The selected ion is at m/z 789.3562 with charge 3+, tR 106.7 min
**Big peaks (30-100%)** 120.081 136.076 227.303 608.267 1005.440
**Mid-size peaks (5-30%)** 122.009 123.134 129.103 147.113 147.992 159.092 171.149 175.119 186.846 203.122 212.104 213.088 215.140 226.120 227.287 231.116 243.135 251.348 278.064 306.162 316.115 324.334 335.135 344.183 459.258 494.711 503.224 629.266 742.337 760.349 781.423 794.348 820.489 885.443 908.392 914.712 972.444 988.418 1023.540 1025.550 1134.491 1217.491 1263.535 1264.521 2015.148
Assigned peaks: 175.119 = y1+ +R, 306.162 = y2+ +M, 608.267 = y5+ +GMN, 794.348 = y6+ +W, 908.392 = y7+ +N, 1005.440 = y8+ +P, 503.224 = y8++, 1134.491 = y9+ +E, 1263.535 = y10+ +E, 231.116 = b2+ +MV, 760.349 = b7+, 988.418 = y8-NH3+, 494.711 = y8-NH3++, 629.266 = b6-H2O+, 742.337 = b7-H2O+, 972.444 = b9-H2O+, 203.122 = a2+, 212.104 = int. PN, 215.140 = int. TL, 243.135 = int. LE, 316.115 = int. DEA, 344.183 = int. TLE, 159.092 = imm(W)
Top candidate: MVDEATLETLEEPNWGMNMR, probability 99%
Mods: none
Formula: C99H156N26O35S3
Precursor error: +3.3 ppm
Matched intensity: 53%
Measured neutral mass: 2365.047 Da

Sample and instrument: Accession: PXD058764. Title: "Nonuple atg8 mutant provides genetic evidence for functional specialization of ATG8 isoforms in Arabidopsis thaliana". The sample was taken from Arabidopsis thaliana. Conditions of this sample: strain: Col-0; material: seedlings, 7-day-old; extract: streptavidin pull-down of biotinylated proteins, on-bead trypsin digest. Proteins were digested with trypsin. How were the spectra acquired? On Orbitrap Exploris 480, using HCD.